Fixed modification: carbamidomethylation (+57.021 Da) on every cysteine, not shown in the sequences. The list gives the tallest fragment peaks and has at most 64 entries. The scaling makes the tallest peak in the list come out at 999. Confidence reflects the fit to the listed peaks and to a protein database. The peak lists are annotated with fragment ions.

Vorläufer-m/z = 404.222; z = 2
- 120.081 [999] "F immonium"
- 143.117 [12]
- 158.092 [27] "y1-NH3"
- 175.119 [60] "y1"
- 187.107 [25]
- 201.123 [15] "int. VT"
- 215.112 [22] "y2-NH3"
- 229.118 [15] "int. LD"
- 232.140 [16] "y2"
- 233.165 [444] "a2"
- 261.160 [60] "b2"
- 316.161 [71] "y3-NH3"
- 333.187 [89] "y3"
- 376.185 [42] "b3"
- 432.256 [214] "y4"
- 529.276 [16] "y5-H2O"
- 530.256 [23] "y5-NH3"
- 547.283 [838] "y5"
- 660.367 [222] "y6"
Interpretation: FLDVTGR (prob. 99%)
Mods: none
Formula: C36H58N10O11
Calculated mass: 806.4287 Da
Organism: Escherichia coli
Measured neutral mass: 806.429 Da

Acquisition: The study's record names Escherichia coli and Saccharomyces cerevisiae. The sample: material: recombinant Trx-Pol32 RBM (aa 248-264) fusion protein expressed in E. coli; treatment: in vitro kinase reaction with TAP-tagged Rim11. The proteins were cleaved with trypsin. Fragment spectra were generated by HCD and measured on Orbitrap Exploris 480.